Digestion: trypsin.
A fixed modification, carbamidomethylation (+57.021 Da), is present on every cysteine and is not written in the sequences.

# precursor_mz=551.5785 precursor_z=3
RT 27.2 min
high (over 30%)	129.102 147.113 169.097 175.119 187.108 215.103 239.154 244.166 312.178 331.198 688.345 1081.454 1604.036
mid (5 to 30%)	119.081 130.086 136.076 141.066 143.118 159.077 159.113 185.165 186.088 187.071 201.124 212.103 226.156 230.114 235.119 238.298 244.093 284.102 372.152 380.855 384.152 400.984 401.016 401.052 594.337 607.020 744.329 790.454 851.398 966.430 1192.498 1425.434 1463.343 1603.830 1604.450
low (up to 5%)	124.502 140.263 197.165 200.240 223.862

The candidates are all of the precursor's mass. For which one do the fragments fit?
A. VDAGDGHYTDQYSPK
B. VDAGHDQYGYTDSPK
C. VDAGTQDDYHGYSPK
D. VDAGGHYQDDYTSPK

C, namely VDAGTQDDYHGYSPK. For the b and y ions, the match counts are 4 for A, 4 for B, 8 for C and 4 for D.

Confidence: 99%
Assignments:
mz,ion
129.102,y1-H2O
130.086,y1-NH3
136.076,imm Y
147.113,y1
187.108,a2
212.103,int AGT-H2O
215.103,b2
226.156,y2-H2O
230.114,int AGT
244.093,int DAG
244.166,y2
331.198,y3
688.345,y6
851.398,y7
966.430,y8
1081.454,y9
1192.498,y10-NH3